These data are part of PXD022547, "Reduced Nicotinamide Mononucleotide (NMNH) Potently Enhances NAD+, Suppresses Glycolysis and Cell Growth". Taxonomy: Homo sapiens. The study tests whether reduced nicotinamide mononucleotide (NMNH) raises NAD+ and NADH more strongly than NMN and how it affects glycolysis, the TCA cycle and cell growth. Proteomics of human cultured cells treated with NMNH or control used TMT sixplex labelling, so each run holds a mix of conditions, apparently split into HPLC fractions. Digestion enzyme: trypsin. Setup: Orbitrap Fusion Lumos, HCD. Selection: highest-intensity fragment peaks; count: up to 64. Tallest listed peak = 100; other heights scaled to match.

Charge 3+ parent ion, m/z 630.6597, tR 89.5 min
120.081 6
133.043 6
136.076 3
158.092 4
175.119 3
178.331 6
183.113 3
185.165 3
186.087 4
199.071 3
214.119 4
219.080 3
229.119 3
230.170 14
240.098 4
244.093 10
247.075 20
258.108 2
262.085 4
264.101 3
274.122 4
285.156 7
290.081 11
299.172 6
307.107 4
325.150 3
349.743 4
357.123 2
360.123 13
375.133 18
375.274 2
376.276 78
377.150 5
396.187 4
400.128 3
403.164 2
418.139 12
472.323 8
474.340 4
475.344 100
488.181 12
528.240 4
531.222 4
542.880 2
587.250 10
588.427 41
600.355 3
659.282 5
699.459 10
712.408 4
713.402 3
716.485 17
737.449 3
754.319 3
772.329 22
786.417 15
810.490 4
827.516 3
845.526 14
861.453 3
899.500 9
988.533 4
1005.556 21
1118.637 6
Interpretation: (+42.01)-AMDQVNALC(+57.02)EQLVK(+229.16) (99%)
Mods: acetylation on the N-terminus, carbamidomethylation on C9 and a TMT 6/10/11-plex tag on K14; Formula: C77[13C]4H137N20[15N]O26S2; Explained intensity: 80%; Backbone bonds with an ion: 10 of 13; Protein match: Exportin-5 (XPO5, Q9HAV4); Residues: 2-15; Precursor neutral mass: 1888.957 Da
Peak annotations:
120.081 6 none
133.043 6 imm(C(cam))
136.076 3 none
158.092 4 internal NA-CO
175.119 3 none
178.331 6 none
183.113 3 none
185.165 3 none
186.087 4 internal NA
199.071 3 none
214.119 4 internal VN
219.080 3 internal MD-CO
229.119 3 none
230.170 14 intact tag
240.098 4 internal EQ-H2O
244.093 10 internal DQ
247.075 20 internal MD
258.108 2 internal EQ
262.085 4 internal C(+57.02)E-CO
264.101 3 none
274.122 4 internal LC(+57.02)
285.156 7 internal VNA
290.081 11 internal C(+57.02)E
299.172 6 internal NAL
307.107 4 none
325.150 3 none
349.743 4 none
357.123 2 none
360.123 13 b3
375.133 18 internal MDQ
375.274 2 none
376.276 78 y1
377.150 5 none
396.187 4 none
400.128 3 internal C(+57.02)EQ-H2O
403.164 2 internal LC(+57.02)E
418.139 12 internal C(+57.02)EQ
472.323 8 none
474.340 4 none
475.344 100 y2
488.181 12 b4
528.240 4 none
531.222 4 internal LC(+57.02)EQ
542.880 2 none
587.250 10 b5
588.427 41 y3
600.355 3 none
659.282 5 none
699.459 10 y4-NH3
712.408 4 none
713.402 3 none
716.485 17 y4
737.449 3 none
754.319 3 b7-H2O
772.329 22 b7
786.417 15 none
810.490 4 none
827.516 3 y5-H2O
845.526 14 y5
861.453 3 none
899.500 9 none
988.533 4 y6-NH3
1005.556 21 y6
1118.637 6 y7